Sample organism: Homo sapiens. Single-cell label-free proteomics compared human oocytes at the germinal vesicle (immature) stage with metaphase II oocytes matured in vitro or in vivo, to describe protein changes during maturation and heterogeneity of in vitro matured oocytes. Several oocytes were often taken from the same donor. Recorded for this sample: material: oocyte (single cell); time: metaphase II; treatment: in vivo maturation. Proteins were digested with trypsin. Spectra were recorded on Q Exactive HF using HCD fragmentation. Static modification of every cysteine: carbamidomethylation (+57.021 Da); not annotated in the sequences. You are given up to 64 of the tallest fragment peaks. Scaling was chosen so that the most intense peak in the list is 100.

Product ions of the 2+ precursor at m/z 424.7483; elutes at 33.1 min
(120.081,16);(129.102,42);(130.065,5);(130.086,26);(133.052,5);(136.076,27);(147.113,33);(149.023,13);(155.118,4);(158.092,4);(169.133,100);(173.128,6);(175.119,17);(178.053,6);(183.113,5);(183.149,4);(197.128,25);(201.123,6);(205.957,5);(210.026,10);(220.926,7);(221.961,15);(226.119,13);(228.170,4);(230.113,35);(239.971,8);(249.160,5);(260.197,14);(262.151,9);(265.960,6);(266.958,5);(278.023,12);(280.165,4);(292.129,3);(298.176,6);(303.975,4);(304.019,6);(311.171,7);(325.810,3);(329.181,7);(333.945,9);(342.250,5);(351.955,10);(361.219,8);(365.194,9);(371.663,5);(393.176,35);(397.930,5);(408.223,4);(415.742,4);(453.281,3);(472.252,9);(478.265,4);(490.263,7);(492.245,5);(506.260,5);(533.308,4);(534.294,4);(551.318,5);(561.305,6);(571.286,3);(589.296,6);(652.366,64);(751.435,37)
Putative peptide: PVTQYLK (confident)
PTMs: none
Calculated mass: 847.4804 Da
Error: +2.0 ppm
Backbone bonds with an ion: 5 of 6
Measured neutral mass: 847.482 Da
Termini: one end was not made by the enzyme
Peak annotations:
(120.081,16) ?;(129.102,42) y1-H2O;(130.065,5) ?;(130.086,26) y1-NH3;(133.052,5) ?;(136.076,27) imm Y;(147.113,33) y1;(149.023,13) ?;(155.118,4) ?;(158.092,4) ?;(169.133,100) a2;(173.128,6) int VT-CO;(175.119,17) ?;(178.053,6) ?;(183.113,5) int VT-H2O;(183.149,4) ?;(197.128,25) b2;(201.123,6) int VT;(205.957,5) ?;(210.026,10) ?;(220.926,7) ?;(221.961,15) ?;(226.119,13) ?;(228.170,4) ?;(230.113,35) int TQ;(239.971,8) ?;(249.160,5) ?;(260.197,14) y2;(262.151,9) ?;(265.960,6) ?;(266.958,5) ?;(278.023,12) ?;(280.165,4) b3-H2O;(292.129,3) int QY;(298.176,6) b3;(303.975,4) ?;(304.019,6) ?;(311.171,7) int VTQ-H2O;(325.810,3) ?;(329.181,7) int VTQ;(333.945,9) ?;(342.250,5) ?;(351.955,10) ?;(361.219,8) ?;(365.194,9) ?;(371.663,5) ?;(393.176,35) int TQY;(397.930,5) ?;(408.223,4) b4-H2O;(415.742,4) p-H2O²⁺;(453.281,3) ?;(472.252,9) ?;(478.265,4) ?;(490.263,7) ?;(492.245,5) int VTQY;(506.260,5) int TQYL;(533.308,4) y4-H2O;(534.294,4) y4-NH3;(551.318,5) y4;(561.305,6) a5;(571.286,3) b5-H2O;(589.296,6) b5;(652.366,64) y5;(751.435,37) y6